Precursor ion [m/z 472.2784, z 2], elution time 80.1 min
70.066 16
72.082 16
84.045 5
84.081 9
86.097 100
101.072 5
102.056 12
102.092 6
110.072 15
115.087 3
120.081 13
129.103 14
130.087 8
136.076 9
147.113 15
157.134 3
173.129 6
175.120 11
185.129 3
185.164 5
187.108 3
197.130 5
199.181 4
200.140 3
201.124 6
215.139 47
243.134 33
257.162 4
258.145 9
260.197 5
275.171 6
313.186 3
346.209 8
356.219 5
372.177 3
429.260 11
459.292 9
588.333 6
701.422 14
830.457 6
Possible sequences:
1) LELELAQK, probability 99%
Modified residues: none | Elemental formula: C42H74N10O14 | Share of listed intensity explained: 70% | Backbone bonds with an ion: 7 of 7 | Taxon: Caenorhabditis elegans | Neutral mass: 942.542 Da | Residues whose order the peaks leave open: none
Interpreted peaks: Imm-E-H2O = 84.045, Imm-K-NH3 = 84.081, Imm-L/I = 86.097, Imm-Q = 101.072, Imm-E = 102.056, y1-H2O+ = 129.103, y1-NH3+ = 130.087, y1+ = 147.113, LA-CO internal = 157.134, LA internal = 185.129, a2+ = 215.139, b2+ = 243.134, y2-H2O+ = 257.162, y2-NH3+ = 258.145, y2+ = 275.171, LAQ internal = 313.186, y3+ = 346.209, b3+ = 356.219, ELE internal = 372.177, y4+ = 459.292, y5+ = 588.333, y6+ = 701.422, y7+ = 830.457

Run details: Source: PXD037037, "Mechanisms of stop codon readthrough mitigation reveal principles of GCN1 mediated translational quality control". The study's record names Caenorhabditis elegans and Homo sapiens. Proteins were digested with trypsin. Acquisition: HCD on Q Exactive HF.